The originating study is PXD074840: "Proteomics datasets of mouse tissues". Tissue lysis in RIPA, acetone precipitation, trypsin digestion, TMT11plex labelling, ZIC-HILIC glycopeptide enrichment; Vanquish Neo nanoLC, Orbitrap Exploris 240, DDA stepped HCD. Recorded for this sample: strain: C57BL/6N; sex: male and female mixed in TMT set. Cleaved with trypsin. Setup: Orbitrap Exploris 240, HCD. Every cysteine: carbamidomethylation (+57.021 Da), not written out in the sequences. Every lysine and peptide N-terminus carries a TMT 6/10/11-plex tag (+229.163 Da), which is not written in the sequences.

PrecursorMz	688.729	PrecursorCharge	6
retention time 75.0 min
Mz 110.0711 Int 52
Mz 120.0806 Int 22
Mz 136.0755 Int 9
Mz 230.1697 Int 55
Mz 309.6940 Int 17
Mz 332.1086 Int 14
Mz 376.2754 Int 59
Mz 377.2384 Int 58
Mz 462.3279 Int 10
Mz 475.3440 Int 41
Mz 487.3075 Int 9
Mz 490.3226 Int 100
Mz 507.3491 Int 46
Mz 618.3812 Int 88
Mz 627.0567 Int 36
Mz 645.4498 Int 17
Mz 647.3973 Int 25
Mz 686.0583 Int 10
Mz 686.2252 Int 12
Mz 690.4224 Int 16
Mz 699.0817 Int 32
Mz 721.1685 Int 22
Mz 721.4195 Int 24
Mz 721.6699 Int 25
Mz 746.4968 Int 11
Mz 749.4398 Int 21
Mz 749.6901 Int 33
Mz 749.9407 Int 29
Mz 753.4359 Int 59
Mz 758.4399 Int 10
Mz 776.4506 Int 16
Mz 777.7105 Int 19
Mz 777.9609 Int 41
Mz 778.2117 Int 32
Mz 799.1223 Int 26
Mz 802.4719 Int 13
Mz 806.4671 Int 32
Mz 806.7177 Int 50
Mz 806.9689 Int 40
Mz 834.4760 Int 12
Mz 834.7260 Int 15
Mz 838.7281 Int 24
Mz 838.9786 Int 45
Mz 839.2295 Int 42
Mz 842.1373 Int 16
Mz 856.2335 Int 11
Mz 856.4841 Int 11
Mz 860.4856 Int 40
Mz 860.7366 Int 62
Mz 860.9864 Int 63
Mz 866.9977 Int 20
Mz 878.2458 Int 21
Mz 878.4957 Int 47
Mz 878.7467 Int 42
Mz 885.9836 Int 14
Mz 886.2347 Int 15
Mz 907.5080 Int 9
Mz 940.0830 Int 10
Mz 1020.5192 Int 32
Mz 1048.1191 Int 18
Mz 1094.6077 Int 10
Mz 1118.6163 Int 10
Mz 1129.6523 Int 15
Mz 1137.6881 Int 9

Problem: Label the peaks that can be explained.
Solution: b2 = 490.32; b3 = 618.38; y1 = 376.28; y15³⁺ = 753.44; b1 = 377.24; cleaved tag = 230.17; immonium H = 110.07; y2 = 475.34; y12³⁺ = 627.06; b7 = 1020.52; y14³⁺ = 699.08; y16³⁺ = 799.12; y9²⁺ = 647.40; immonium F = 120.08; b11²⁺ = 867.00; y14²⁺ = 1048.12; y4 = 645.45; y17³⁺ = 842.14; b5 = 776.45; y15²⁺ = 1129.65; int(SED) = 332.11; b10²⁺ = 802.47; y5 = 746.50; a2 = 462.33; b5-H2O = 758.44; y12²⁺ = 940.08; y8 = 1137.69; int(KE) = 487.31; immonium Y = 136.08

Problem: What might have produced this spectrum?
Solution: {"FLQASEDLLKEHYTDLKDRPFFTGLVK": "99%"}

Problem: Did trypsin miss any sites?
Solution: 2 found, after K10 and K17.

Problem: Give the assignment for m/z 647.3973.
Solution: m/z 647.3973 is identified as y9²⁺, representing the last 9 residues (RPFFTGLVK), charge 2+.

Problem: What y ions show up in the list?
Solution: y1, y2, y4, y5, y8, y9, y12, y14, y15, y16 and y17.

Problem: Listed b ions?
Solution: b1, b2, b3, b5, b7, b10 and b11.